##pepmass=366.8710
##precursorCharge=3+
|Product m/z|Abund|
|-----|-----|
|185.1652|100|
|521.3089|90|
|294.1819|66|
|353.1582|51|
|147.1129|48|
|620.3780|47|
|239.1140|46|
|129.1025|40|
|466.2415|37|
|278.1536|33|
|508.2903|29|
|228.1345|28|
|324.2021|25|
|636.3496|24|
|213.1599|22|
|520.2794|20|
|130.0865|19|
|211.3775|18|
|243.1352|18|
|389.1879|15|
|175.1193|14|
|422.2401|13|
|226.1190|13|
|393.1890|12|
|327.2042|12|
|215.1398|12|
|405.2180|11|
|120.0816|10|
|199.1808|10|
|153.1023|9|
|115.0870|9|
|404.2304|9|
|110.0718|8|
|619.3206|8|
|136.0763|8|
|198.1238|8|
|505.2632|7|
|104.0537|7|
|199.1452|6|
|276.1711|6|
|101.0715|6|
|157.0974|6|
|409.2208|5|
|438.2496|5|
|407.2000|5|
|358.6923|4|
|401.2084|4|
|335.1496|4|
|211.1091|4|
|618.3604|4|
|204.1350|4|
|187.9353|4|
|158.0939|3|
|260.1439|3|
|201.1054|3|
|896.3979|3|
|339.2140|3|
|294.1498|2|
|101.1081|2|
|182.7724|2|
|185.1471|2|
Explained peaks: y1 +K at 147.1129, y2 +M at 278.1536, y3 +E at 407.2000, y4 +L at 520.2794, b2 +TH at 239.1140, b3 +N at 353.1582, b4 +L at 466.2415, y1-H2O at 129.1025, y1-NH3 at 130.0865, y2-H2O at 260.1439, y3-H2O at 389.1879, y7-NH3^2+ at 422.2401, b3-H2O at 335.1496, a4 at 438.2496, imm. K at 101.1081, imm. M at 104.0537, imm. H at 110.0718
Sequences that fit:
1. THNLILEMK - 99%
Elemental formula: C48H83N13O14S; Error: +0.8 ppm; Bonds covered: 7 of 8; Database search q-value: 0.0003; Organism: Bacillus subtilis

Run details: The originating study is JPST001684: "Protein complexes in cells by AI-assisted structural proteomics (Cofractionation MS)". The sample derives from Bacillus subtilis subsp. subtilis str. 168. Conditions of this sample: strain: 168. Proteins were subjected to digestion with trypsin. Tandem mass spectra were obtained on Q Exactive.